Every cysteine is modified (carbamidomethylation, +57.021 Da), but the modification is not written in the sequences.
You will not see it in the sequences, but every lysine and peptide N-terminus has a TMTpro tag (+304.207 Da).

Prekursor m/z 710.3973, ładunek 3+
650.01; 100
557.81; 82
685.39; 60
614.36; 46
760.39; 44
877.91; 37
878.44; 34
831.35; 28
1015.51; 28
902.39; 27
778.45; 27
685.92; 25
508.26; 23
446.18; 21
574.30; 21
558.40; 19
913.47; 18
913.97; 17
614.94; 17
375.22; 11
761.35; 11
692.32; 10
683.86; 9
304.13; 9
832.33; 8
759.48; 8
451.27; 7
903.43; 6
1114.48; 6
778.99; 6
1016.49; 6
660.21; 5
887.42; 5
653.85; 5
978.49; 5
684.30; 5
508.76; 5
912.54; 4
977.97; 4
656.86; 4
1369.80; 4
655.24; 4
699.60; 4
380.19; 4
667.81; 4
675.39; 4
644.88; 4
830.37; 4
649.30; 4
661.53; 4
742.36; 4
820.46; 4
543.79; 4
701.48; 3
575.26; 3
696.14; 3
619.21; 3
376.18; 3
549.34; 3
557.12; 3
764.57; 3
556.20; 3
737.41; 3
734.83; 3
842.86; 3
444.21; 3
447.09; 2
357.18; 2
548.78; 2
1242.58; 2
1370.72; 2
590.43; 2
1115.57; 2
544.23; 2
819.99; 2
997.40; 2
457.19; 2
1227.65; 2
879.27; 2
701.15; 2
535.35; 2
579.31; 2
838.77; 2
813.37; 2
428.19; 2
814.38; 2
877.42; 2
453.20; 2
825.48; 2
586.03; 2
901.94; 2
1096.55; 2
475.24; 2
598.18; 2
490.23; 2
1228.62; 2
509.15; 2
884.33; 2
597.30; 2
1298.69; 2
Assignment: AVGQVQQVLAAWQAAER, 99%
Chemical formula: C88[13C]7H154N26[15N]2O27; Calculated mass: 2128.1714 Da; Intensity explained: 66%; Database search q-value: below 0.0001; Protein's organism: Streptomyces formicae
Peak annotations: {"304.13": "y2", "357.18": "y3-H2O", "375.22": "y3", "446.18": "y4", "447.09": "y4 13C", "508.26": "y9++", "557.81": "y10++ or b8++", "574.30": "y5", "575.26": "y5 13C", "614.36": "b9++", "650.01": "b10++", "685.39": "b11++", "759.48": "b5", "760.39": "y6", "761.35": "y6 13C", "778.45": "b12++", "831.35": "y7", "832.33": "y7 13C", "878.44": "b14++", "887.42": "b6", "902.39": "y8", "903.43": "y8 13C", "913.47": "b15++", "977.97": "b16++", "1015.51": "y9 or b7", "1242.58": "y11", "1369.80": "b11"}

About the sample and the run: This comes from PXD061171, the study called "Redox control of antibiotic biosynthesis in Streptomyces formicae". Source organism: Streptomyces formicae. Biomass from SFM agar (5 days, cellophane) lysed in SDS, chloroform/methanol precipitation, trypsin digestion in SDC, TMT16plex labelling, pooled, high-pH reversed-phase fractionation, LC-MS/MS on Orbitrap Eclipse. Experimental condition: material: whole-cell biomass; medium: SFM agar; time: 5 days growth. Proteins were cut into peptides with trypsin. Spectra were acquired by CID fragmentation; the instrument was Orbitrap Eclipse. Fragments were measured at unit resolution, so match them within 0.5 m/z.